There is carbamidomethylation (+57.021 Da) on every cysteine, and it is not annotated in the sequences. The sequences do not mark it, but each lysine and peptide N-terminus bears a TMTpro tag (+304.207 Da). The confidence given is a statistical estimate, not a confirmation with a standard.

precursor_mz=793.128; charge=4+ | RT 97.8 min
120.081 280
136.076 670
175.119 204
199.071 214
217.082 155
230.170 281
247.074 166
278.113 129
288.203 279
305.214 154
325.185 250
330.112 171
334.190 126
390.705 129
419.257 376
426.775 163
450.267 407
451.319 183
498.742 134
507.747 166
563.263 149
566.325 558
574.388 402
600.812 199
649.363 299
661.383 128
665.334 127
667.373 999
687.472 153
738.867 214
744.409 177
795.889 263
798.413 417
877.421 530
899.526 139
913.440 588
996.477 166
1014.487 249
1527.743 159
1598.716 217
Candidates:
1. NFTMDTESSVYNFEGEDYREK (firm)
Modifications: only the fixed ones; Chemical formula: C126[13C]14H207N29[15N]4O48S; Monoisotopic mass: 3168.4843 Da; Bond coverage: 13 of 20; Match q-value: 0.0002; Measured neutral mass: 3168.483 Da; Order not fixed by the main ion series: E7-V10, G15-D17, Y18-E20
Explained peaks: 120.08 (imm. F); 136.08 (imm. Y); 199.07 (DT-H2O internal); 217.08 (DT internal); 247.07 (MD internal); 278.11 (YN internal); 305.21 (whole tag); 419.26 (b1); 450.27 (y4^2+); 451.32 (y1); 566.33 (b2); 600.81 (y7^2+); 649.36 (b3-H2O); 665.33 (y8^2+); 667.37 (b3); 738.87 (y9^2+); 795.89 (y10^2+); 798.41 (b4); 877.42 (y11^2+); 899.53 (y4); 913.44 (b5); 996.48 (b6-H2O); 1014.49 (b6)

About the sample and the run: The origin of the sample is Homo sapiens. The proteins underwent trypsin digestion. MS/MS on Orbitrap Exploris 480, fragmentation by HCD.